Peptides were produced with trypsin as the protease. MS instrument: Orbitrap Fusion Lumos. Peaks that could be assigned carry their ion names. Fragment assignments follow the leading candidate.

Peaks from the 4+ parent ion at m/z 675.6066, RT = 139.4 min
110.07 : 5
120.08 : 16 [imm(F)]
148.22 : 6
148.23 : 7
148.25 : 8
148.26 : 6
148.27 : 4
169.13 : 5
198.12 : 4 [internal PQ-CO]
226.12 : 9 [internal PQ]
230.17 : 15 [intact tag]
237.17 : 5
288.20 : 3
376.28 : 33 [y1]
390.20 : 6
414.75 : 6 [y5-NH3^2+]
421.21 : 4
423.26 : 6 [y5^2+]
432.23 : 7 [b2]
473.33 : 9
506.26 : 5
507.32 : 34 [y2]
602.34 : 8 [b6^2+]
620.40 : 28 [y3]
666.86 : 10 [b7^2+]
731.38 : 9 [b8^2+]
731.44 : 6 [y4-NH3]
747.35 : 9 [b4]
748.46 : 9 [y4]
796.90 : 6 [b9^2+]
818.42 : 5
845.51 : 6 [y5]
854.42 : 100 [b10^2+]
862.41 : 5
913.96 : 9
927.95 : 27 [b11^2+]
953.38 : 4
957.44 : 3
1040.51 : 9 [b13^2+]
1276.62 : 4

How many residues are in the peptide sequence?
The peptide is 16 residues long.

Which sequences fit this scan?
{"[+229.1629]-SDWEVK[+229.1629]EEMDFPQLMK[+229.1629]": "secure, 99%"}

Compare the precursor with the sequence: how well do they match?
+0.7 ppm, based on a calculated m/z of 675.6062.

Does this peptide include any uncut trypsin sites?
The enzyme failed to cut after K6, giving a count of 1.

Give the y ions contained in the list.
y1, y2, y3, y4 and y5.